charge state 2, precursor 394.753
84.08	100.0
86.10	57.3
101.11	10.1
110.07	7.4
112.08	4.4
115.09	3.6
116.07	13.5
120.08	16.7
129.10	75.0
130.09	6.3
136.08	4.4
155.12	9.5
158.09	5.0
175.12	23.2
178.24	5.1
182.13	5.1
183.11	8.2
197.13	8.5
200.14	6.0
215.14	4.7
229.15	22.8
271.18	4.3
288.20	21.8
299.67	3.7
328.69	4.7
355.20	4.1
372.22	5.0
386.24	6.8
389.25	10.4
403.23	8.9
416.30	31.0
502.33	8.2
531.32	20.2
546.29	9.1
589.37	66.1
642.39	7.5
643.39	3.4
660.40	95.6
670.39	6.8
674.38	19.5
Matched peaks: y1 +R at 175.12, y2 +I at 288.20, y3 +T at 389.25, y4 +I at 502.33, y5 +S at 589.37, y6 +A at 660.40, b2 +KA at 200.14, y1-NH3 at 158.09, y2-NH3 at 271.18, y3-NH3 at 372.22, y6-H2O at 642.39, b2-H2O at 182.13, b2-NH3 at 183.11, a1 at 101.11, precursor-NH3²⁺ at 386.24, int IT-H2O at 197.13, int IT at 215.14, K-NH3 immonium at 84.08, L/I immonium at 86.10
Putative peptide: KASITIR
Estimated confidence: confident
Cleavages seen: 6 of 6; Measured neutral mass: 787.491 Da; Order not shown by the fragments: none

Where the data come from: The sample was obtained from Prevotella intermedia ATCC 25611 = DSM 20706. Sample conditions: strain: ATCC 25611; medium: brain-heart infusion and tryptic soy broth with hemin, vitamin K and cysteine; time: 24 h growth. Enzymatic digestion was performed using trypsin. Instrument = Orbitrap Fusion Lumos.